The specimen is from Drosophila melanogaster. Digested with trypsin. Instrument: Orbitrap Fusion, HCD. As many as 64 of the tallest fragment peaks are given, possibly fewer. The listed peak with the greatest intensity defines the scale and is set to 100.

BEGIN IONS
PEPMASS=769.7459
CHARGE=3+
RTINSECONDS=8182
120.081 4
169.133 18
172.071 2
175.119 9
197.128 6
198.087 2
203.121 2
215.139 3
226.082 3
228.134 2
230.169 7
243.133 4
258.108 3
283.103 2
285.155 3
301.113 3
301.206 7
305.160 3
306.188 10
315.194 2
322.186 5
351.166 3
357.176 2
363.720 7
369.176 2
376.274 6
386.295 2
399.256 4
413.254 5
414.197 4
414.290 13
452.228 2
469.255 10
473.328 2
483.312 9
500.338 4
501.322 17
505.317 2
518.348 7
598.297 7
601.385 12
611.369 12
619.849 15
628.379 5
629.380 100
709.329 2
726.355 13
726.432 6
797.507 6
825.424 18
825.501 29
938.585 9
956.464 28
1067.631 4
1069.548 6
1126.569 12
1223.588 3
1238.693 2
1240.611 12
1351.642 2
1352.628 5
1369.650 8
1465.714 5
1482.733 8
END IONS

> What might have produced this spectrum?
(+229.16)-ALSQPVLENGLMVQEFFR
Posterior probability: 99%

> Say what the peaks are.
629.38 = b4 | 825.50 = b6 | 956.46 = y7 | 825.42 = y6 | 169.13 = int. PV-CO | 501.32 = b3 | 726.36 = y5 | 414.29 = b2 | 601.39 = a4 | 1240.61 = y10 | 1126.57 = y9 | 611.37 = b4-H2O | 469.26 = y3 | 938.59 = b7 | 483.31 = b3-H2O | 175.12 = y1 | 1369.65 = y11 | 1482.73 = y12 | 230.17 = whole tag | 598.30 = y4 | 301.21 = b1 | 197.13 = int. PV | 797.51 = a6 | 726.43 = b5 | 1069.55 = y8 | 1352.63 = y11-NH3 | 322.19 = y2 | 1465.71 = y12-NH3 | 120.08 = immonium F | 1067.63 = b8 | 243.13 = int. LE | 414.20 = int. LENG | 258.11 = int. QE | 215.14 = int. LE-CO | 305.16 = y2-NH3 | 285.16 = int. NGL | 301.11 = int. ENG | 1223.59 = y10-NH3 | 709.33 = y5-NH3 | 473.33 = a3 | 357.18 = int. LEN | 228.13 = int. VQ | 1238.69 = b10 | 172.07 = int. NG | 283.10 = int. ENG-H2O | 452.23 = y3-NH3 | 1351.64 = y11-H2O | 386.30 = a2

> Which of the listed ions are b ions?
b1, b2, b3, b4, b5, b6, b7, b8 and b10.